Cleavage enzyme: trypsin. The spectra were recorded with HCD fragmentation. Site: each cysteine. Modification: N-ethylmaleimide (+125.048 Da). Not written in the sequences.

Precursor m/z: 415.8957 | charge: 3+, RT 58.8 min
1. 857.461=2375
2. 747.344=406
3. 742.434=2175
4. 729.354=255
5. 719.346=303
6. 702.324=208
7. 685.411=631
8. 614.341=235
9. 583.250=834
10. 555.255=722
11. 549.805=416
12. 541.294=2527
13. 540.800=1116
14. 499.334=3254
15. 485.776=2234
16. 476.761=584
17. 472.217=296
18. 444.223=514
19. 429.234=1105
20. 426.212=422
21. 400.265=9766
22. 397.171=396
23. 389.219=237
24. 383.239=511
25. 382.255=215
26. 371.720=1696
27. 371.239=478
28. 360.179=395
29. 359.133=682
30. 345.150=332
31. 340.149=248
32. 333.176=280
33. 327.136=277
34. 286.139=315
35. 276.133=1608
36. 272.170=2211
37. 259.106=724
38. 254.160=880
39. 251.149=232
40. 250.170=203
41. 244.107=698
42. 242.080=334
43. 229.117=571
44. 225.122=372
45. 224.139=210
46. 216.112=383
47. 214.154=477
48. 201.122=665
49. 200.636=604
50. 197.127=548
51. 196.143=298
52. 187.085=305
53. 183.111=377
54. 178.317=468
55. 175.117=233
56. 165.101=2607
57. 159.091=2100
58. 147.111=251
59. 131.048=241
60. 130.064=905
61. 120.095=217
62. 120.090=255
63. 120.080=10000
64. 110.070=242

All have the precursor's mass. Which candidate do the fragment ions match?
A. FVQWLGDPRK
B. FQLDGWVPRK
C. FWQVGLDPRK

The peptide is FQLDGWVPRK (B). Series b and y, matched ions: 5 for A, 15 for B and 5 for C.

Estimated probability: 0.99
What each peak is: 120.080 is imm F; 147.111 is y1+; 159.091 is imm W; 197.127 is internal VP; 200.636 is y3++; 201.122 is internal LD-CO; 216.112 is internal GW-CO; 229.117 is internal LD; 244.107 is internal GW; 250.170 is y4++; 254.160 is internal PR; 259.106 is b2-NH3+; 276.133 is b2+; 286.139 is internal LDG; 359.133 is internal DGW; 371.720 is y6++; 382.255 is y3-H2O+; 383.239 is y3-NH3+; 389.219 is b3+; 400.265 is y3+; 429.234 is y7++; 472.217 is internal LDGW; 485.776 is y8++; 499.334 is y4+; 540.800 is y9-H2O++; 541.294 is y9-NH3++; 549.805 is y9++; 685.411 is y5+; 719.346 is a6+; 742.434 is y6+; 747.344 is b6+; 857.461 is y7+